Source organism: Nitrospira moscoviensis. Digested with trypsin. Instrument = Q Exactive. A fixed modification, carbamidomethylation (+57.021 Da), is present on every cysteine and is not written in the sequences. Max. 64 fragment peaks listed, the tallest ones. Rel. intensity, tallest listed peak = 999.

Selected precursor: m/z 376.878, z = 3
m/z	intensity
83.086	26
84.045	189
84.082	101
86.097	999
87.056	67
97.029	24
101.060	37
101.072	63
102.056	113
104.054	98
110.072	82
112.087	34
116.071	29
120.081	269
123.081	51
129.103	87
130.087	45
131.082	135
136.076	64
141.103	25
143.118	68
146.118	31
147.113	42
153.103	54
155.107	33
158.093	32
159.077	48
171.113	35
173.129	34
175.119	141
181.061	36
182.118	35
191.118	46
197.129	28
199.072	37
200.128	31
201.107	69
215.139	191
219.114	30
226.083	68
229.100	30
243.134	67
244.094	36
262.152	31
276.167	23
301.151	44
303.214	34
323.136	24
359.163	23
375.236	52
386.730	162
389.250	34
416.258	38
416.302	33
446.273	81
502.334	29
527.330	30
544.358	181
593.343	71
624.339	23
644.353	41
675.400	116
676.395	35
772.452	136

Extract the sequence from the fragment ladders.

Charge 3+ and m/z 376.878 put the neutral mass of the precursor at 1127.612 Da.

y ladder, read from the C-terminal end, beginning with water plus a proton (19.018):
y1 147.113: +128.095 = K
y2 303.214: +156.101 = R
y3 416.302: +113.088 = L/I
y4 544.358: +128.056 = Q
y5 675.400: +131.042 = M
y6 772.452: +97.052 = P
End of the y ladder to MH+: 356.17 = a stretch that the mass alone does not identify

Putting the steps together: {356.17}PMQLRK. This is not a full sequence. L stands for leucine or isoleucine, which have the same mass.

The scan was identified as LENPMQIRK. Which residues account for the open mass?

356.17 Da is LEN, whose residues add up to 356.170.
Its calculated mass is 1127.612 Da, and the precursor gives 1127.612.

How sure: 99%
Assignments:
84.045 → imm. E-18
84.082 → imm. K-17
86.097 → imm. L/I
87.056 → imm. N
101.072 → imm. Q
102.056 → imm. E
104.054 → imm. M
112.087 → imm. R-17
129.103 → y1-18
130.087 → y1-17
147.113 → y1
201.107 → int. PM-28
215.139 → a2
226.083 → int. EN-18
229.100 → int. PM
243.134 → b2
244.094 → int. EN
303.214 → y2
386.730 → y6(2+)
416.302 → y3
527.330 → y4-17
544.358 → y4
675.400 → y5
772.452 → y6